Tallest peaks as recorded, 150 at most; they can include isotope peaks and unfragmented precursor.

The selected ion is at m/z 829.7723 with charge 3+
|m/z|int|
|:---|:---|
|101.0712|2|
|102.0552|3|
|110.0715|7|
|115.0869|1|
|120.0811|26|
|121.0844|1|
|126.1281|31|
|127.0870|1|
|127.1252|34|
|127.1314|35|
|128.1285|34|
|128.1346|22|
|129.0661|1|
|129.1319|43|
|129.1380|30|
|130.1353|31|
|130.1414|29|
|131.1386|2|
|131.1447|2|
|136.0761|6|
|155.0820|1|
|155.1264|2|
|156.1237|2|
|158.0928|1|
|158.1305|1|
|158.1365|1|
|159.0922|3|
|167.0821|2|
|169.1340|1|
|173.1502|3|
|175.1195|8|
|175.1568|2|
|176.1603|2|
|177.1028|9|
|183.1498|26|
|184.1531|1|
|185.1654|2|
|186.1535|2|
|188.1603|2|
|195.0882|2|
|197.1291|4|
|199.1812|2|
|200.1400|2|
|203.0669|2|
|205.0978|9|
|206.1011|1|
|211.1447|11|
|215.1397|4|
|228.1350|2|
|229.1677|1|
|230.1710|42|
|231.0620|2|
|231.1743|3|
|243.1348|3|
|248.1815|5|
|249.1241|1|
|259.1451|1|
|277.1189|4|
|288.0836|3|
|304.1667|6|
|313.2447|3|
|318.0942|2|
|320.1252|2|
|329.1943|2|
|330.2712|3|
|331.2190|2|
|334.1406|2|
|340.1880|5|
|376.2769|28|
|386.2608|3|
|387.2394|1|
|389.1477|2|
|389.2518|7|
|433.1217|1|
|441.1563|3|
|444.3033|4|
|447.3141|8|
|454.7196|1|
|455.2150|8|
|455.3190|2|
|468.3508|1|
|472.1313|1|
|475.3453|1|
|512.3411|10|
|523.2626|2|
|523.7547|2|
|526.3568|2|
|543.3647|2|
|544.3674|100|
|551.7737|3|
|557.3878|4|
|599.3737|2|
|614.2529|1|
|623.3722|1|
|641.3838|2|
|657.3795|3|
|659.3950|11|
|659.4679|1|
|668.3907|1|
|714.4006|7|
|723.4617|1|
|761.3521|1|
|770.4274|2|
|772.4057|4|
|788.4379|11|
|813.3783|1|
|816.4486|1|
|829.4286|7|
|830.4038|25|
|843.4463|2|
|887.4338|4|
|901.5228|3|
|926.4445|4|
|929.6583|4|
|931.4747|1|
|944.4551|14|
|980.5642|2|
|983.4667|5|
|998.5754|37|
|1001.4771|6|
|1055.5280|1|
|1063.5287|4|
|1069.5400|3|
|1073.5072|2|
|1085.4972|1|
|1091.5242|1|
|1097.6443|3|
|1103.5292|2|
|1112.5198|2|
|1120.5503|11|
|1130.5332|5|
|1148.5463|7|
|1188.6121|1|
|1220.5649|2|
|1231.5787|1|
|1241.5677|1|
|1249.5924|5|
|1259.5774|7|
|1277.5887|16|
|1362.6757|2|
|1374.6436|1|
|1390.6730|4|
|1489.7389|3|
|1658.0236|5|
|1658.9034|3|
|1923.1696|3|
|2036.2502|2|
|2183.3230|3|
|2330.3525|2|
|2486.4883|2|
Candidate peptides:
- GPK[TMT6plex]SDDDGFEIVPIEDPAK[TMT6plex] (confidence 99%)
Theoretical neutral mass: 2486.2946 Da
Precursor mass error: +0.2 ppm
Share of listed intensity explained: 80%
Backbone bonds with an ion: 17 of 18
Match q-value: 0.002
Protein match: pre-rRNA 2'-O-ribose RNA methyltransferase FTSJ3 (FTSJ3, Q8IY81)
Protein positions: 641-659
Observed mass: 2486.295 Da
Order not shown by the fragments: G1-P2
Fragment matches: 544.3674 y3, 129.1319 reporter ion, 230.1710 whole tag, 998.5754 y7, 127.1314 reporter ion, 128.1285 reporter ion, 127.1252 reporter ion, 130.1353 reporter ion, 126.1281 reporter ion, 129.1380 reporter ion, 130.1414 reporter ion, 376.2769 y1, 183.1498 internal-PI-CO, 120.0811 imm. F, 128.1346 reporter ion, 1277.5887 b10, 944.4551 b7, 211.1447 internal-PI, 659.3950 y4, 788.4379 y5, 1120.5503 a9, 512.3411 b3, 205.0978 internal-GF, 177.1028 internal-GF-CO, 455.2150 internal-PIED, 447.3141 y2, 714.4006 b5, 1259.5774 b10-H2O, 1148.5463 b9, 1001.4771 b8, 1249.5924 a10, 1130.5332 b9-H2O, 983.4667 b8-H2O, 340.1880 internal-PIE, 1390.6730 b11, 772.4057 internal-PK[TMT6plex]SDD, 887.4338 internal-PK[TMT6plex]SDDD, 926.4445 b7-H2O, 277.1189 internal-FE, 215.1397 internal-EI-CO, 197.1291 internal-VP, 231.1743 whole tag isotope, 901.5228 y6, 102.0552 imm. E, 243.1348 internal-EI, 1489.7389 b12, 657.3795 internal-PK[TMT6plex]SD, 288.0836 internal-DDG, 1658.9034 y13, 1097.6443 y8, 599.3737 b4, 320.1252 internal-DGF, 455.3190 internal-PK[TMT6plex], 131.1386 reporter ion, 203.0669 internal-SD, 334.1406 internal-GFE, 770.4274 y5-H2O, 1362.6757 a11, 641.3838 y4-H2O, 231.0620 internal-DD, 980.5642 y7-H2O, 131.1447 reporter ion, 318.0942 internal-SDD, 526.3568 y3-H2O, 169.1340 internal-VP-CO, 121.0844 imm. F isotope, 184.1531 internal-PI-CO isotope, 206.1011 internal-GF isotope, 433.1217 internal-SDDD, 249.1241 internal-FE-CO, 155.0820 b2

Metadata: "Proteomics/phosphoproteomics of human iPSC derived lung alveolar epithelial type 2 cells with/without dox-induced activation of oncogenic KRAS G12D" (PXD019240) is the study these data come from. Sample organism: Homo sapiens. Sample conditions: strain: iPSC line with NKX2-1 GFP and SFTPC tdTomato reporters; material: iPSC-derived alveolar epithelial type 2 cells; genotype: doxycycline-inducible KRAS G12D in AAVS1; extract: whole proteome; tmt mix: doxycycline vs vehicle. Digestion enzyme: trypsin. The mass spectrometer used for acquisition was Q Exactive HF-X. Processing: isotope clusters collapsed and converted to charge 1; other peaks left as measured.